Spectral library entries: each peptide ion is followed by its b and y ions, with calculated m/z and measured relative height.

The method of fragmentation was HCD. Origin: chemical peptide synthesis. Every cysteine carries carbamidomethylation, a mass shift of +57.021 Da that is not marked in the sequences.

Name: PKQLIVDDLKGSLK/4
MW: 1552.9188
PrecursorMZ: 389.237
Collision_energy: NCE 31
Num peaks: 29
147.113 43 y1
226.155 30 b2
234.152 13 b4 2+
260.197 11 y2
266.676 9 y5 2+
290.694 4 b5 2+
323.218 68 y6 2+
325.522 1 y9 3+
347.229 8 y3
354.214 42 b3
380.732 34 y7 2+
397.742 6 b7 2+
404.250 100 y4
432.250 1 b12 3+
438.245 82 y8 2+
455.256 8 b8 2+
467.298 56 b4
486.296 3 y13 3+
487.779 99 y9 2+
532.345 56 y5
544.322 6 y10 2+
580.382 15 b5
645.429 19 y6
679.450 2 b6
760.456 24 y7
794.477 1 b7
875.483 48 y8
909.504 2 b8
974.552 5 y9

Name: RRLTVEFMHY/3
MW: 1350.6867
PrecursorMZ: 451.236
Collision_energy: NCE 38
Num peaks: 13
157.108 3 b2 2+
182.081 10 y1
264.174 2 b4 2+
313.210 2 b2
313.708 3 b5 2+
319.140 12 y2
378.230 100 b6 2+
450.181 1 y3
451.764 43 b7 2+
517.284 14 b8 2+
755.452 8 b6
902.521 8 b7
1033.561 1 b8

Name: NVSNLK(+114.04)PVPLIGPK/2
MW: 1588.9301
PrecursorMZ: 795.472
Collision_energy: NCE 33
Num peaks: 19
214.119 12 b2
244.166 3 y2
301.151 3 b3
301.187 10 y3
414.271 4 y4
415.194 3 b4
528.278 10 b5
531.837 6 y9 2+
588.379 3 y10 2+
624.408 24 y6
688.917 5 y12 2+
723.476 2 y7
738.451 6 y13 2+
770.416 6 b6
820.529 100 y8
1062.667 21 y9
1175.751 4 y10
1289.794 4 y11
1376.826 7 y12

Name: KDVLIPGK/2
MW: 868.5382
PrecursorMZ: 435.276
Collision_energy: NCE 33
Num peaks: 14
147.113 100 y1
204.134 45 y2
244.129 20 b2
264.181 4 y5 2+
301.187 100 y3
313.715 4 y6 2+
343.198 10 b3
414.271 32 y4
456.282 12 b4
527.355 44 y5
569.366 12 b5
626.424 8 y6
723.440 1 b7
741.451 8 y7

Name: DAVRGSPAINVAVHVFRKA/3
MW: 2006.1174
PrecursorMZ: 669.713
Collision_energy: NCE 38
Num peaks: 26
187.071 19 b2
218.150 10 y2
286.140 5 b3
342.177 10 b7 2+
374.251 8 y3
377.696 7 b8 2+
379.227 38 y6 2+
428.761 10 y7 2+
434.238 10 b9 2+
442.241 8 b4
491.259 20 b10 2+
521.319 37 y4
540.793 7 b11 2+
570.835 5 y10 2+
586.294 22 b6
620.388 46 y5
754.384 100 b8
757.447 60 y6
856.515 43 y7
867.468 43 b9
927.552 52 y8
981.511 65 b10
1026.621 13 y9
1140.664 15 y10
1151.617 13 b12
1250.685 7 b13

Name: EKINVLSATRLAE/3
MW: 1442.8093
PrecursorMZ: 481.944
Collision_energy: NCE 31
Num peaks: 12
148.060 9 y1
219.098 3 y2
258.145 3 b2
371.229 4 b3
485.272 5 b4
488.283 3 y4
584.340 23 b5
589.330 20 y5
660.367 21 y6
697.424 1 b6
747.400 100 y7
860.484 6 y8